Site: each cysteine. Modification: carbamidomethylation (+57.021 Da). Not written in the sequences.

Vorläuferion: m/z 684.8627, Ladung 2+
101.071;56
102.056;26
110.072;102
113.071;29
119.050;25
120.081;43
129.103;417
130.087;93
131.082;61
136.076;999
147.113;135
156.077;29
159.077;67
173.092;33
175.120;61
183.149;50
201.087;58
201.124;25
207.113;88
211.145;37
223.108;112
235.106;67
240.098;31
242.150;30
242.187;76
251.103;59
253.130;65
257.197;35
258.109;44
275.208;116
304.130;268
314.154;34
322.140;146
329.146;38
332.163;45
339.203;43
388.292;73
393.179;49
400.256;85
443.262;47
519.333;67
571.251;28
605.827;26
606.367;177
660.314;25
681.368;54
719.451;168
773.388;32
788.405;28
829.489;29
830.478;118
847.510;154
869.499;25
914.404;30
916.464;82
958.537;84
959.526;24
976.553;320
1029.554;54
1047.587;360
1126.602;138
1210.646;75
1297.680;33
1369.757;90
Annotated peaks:
101.071 imm Q
102.056 imm E
129.103 y(1)-H2O
130.087 y(1)-NH3
131.082 a(2)
136.076 imm Y
147.113 y(1)
159.077 b(2)
173.092 AE-CO internal
201.087 AE internal
201.124 LS internal
207.113 YA-CO internal
223.108 SY-CO internal
235.106 YA internal
240.098 EQ-H2O internal
242.150 QL internal
242.187 LK internal
251.103 SY internal
257.197 y(2)-H2O
258.109 EQ internal
275.208 y(2)
304.130 b(3)-H2O
314.154 LSM-H2O internal
322.140 b(3)
329.146 AEQ internal
332.163 LSM internal
388.292 y(3)
393.179 b(4)
519.333 y(4)
605.827 y(10)^2
606.367 y(5)
719.451 y(6)
829.489 y(7)-H2O
830.478 y(7)-NH3
847.510 y(7)
958.537 y(8)-H2O
959.526 y(8)-NH3
976.553 y(8)
1047.587 y(9)
1210.646 y(10)
1297.680 y(11)
Putative peptide: ASYAEQLSMLKK (0.99)
Monoisotopic mass: 1367.7119 Da; Mass error: -0.8 ppm; Matched intensity: 80%; Backbone bonds with an ion: 11 of 11; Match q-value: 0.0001; Organism: Homo sapiens; Neutral mass: 1367.711 Da; Order not fixed by the main ion series: none

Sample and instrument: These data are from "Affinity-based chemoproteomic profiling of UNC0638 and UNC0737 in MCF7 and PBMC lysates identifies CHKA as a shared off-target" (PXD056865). The sample was obtained from Homo sapiens. Recorded for this sample: strain: MCF7; material: whole cell lysate; extract: affinity pull-down on immobilised UNC0965 (biotinylated UNC0638). Proteolysis was carried out with trypsin. Instrument | Q Exactive. These are deconvoluted peaks, so an ion of higher charge, the precursor included, can appear at its 1+ m/z.